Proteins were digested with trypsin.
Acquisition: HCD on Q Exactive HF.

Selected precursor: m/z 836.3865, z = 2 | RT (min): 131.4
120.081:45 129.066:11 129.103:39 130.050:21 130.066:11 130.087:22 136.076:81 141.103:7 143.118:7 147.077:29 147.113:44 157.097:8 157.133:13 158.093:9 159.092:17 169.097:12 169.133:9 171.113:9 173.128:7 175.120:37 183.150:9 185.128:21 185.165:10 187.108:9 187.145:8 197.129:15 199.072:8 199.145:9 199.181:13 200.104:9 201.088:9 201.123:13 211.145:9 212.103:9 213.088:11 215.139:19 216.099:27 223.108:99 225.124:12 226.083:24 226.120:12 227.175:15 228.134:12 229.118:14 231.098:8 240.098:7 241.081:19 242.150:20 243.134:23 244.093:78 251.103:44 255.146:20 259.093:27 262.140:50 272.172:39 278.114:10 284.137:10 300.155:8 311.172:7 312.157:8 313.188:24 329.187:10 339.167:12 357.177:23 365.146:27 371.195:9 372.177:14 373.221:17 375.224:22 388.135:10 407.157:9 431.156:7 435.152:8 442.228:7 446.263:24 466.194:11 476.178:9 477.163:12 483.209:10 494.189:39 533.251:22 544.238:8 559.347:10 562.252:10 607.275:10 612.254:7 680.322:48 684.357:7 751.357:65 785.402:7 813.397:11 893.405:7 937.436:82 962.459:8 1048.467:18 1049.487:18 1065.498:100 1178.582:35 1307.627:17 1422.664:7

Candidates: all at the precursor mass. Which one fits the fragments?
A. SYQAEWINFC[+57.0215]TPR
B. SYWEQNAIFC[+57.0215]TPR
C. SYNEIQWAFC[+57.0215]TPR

Select C (SYNEIQWAFC[+57.0215]TPR).

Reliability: firm, 99%
Interpreted peaks:
1065.498,y8
223.108,a2
937.436,y7
136.076,imm(Y)
244.093,internal-NE
751.357,y6
680.322,y5
120.081,imm(F)
251.103,b2
272.172,y2
494.189,b4
175.120,y1
1178.582,y9
365.146,b3
216.099,internal-NE-CO
226.083,internal-NE-H2O
357.177,internal-NEI
243.134,internal-EI
533.251,y4
242.150,internal-IQ
255.146,y2-NH3
215.139,internal-EI-CO
1048.467,y8-NH3
1307.627,y10
159.092,imm(W)
373.221,y3
477.163,b4-NH3
225.124,internal-EI-H2O
339.167,internal-NEI-H2O
466.194,a4
278.114,internal-YN
607.275,b5
476.178,b4-H2O
371.195,internal-EIQ
407.157,internal-YNE
158.093,y1-NH3